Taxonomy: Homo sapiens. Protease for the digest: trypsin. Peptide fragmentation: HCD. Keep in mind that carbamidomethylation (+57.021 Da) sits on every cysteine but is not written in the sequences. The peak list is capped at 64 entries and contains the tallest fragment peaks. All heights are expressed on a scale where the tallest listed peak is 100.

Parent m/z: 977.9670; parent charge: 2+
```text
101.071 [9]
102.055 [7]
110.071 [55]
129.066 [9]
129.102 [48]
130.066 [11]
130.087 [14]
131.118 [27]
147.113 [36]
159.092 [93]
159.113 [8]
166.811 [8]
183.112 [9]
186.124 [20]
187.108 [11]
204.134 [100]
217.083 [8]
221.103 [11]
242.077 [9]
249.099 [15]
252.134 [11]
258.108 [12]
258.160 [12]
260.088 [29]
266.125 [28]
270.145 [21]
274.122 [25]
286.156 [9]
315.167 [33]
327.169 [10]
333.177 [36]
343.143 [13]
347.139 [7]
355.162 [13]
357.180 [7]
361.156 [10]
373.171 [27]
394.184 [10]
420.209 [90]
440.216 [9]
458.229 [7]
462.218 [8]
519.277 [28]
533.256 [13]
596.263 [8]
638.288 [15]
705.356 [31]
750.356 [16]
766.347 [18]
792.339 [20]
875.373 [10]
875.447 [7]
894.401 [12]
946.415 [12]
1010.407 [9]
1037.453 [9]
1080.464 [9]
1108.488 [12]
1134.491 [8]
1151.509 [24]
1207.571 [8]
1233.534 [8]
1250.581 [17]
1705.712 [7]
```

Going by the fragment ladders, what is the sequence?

The precursor sits at m/z 977.9670 with charge 2+, so the neutral mass is 1953.919 Da.

y series from the C-terminal end, starting value H2O + H+ (19.018):
y1 147.113: +128.095 = K
y2 204.134: +57.021 = G
y3 333.177: +129.043 = E
y4 420.209: +87.032 = S
y5 519.277: +99.068 = V
y6 705.356: +186.079 = W
Subtracting the last y ion from MH+: 1249.57 = a gap of unknown composition

b-ion ladder, read starting at the N-terminus, from a single proton (1.007):
b2 260.088: +259.081 = a gap that fits C(+57.02) + V, or M + Q (order open)
b3 373.171: +113.083 = L/I
b5 638.288: +265.117 = a gap that fits H + Q (order open)
b6 766.347: +128.059 = Q
b7 894.401: +128.054 = Q
b(n) 1080.464: +186.063 = a gap that fits W, or A + D, or E + G (order open)
b(n) 1151.509: +71.045 = A
b(n) 1250.581: +99.072 = V

Combined: {259.081}L{265.117}QQ{186.063}AVWVSEGK. These steps give only the mass of each gap. L = Leu or Ile.

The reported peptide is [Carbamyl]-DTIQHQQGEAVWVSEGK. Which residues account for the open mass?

[Carbamyl]-DT weighs 259.080, for the gap of 259.081.
QH weighs 265.117, for the gap of 265.117.
GE weighs 186.064, for the gap of 186.063.
Whole peptide: calculated 1953.918 Da, measured 1953.919.

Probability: 99%
Explained peaks: y1 147.11, y2 204.13, y3 333.18, y4 420.21, y5 519.28, y6 705.36, b2 260.09, b3 373.17, b5 638.29, b6 766.35, b7 894.40, b9 1080.46, b10 1151.51, b11 1250.58, y1-H2O 129.10, y1-NH3 130.09, y2-H2O 186.12, y2-NH3 187.11, y3-H2O 315.17, b2-H2O 242.08, b3-H2O 355.16, b10-NH3 1134.49, internal-SE 217.08, internal-GEA 258.11, internal-VW-CO 258.16, internal-QH 266.13, internal-VW 286.16, internal-QHQ 394.18, Q immonium 101.07, E immonium 102.06, H immonium 110.07, W immonium 159.09